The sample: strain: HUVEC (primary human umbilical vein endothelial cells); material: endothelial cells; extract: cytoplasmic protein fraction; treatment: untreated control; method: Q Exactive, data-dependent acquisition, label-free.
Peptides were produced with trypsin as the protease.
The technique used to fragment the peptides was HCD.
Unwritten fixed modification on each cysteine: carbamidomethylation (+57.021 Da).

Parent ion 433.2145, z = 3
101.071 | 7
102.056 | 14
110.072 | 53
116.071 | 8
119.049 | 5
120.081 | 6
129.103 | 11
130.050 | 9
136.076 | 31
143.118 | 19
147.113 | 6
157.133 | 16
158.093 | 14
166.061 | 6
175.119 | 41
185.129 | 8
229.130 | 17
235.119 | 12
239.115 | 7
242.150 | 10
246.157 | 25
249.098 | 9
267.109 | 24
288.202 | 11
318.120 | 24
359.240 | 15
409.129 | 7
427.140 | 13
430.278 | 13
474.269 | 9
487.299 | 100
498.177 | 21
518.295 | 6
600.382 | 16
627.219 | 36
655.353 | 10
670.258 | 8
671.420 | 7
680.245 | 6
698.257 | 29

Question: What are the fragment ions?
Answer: 175.119 y1; 246.157 y2; 359.240 y3; 430.278 y4; 487.299 y5; 600.382 y6; 671.420 y7; 267.109 b2; 427.140 b3; 498.177 b4; 627.219 b5; 698.257 b6; 158.093 y1-NH3; 229.130 y2-NH3; 249.098 b2-H2O; 409.129 b3-H2O; 680.245 b6-H2O; 239.115 a2; 670.258 a6; 157.133 int. AL-CO; 185.129 int. AL; 242.150 int. ALG; 102.056 imm(E); 110.072 imm(H)

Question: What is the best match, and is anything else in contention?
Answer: HECAEALGAIAR (confident)

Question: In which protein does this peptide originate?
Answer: Deoxyhypusine hydroxylase (DOHH, Q9BU89), residues 240 to 251.

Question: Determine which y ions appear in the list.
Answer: y1, y2, y3, y4, y5, y6 and y7.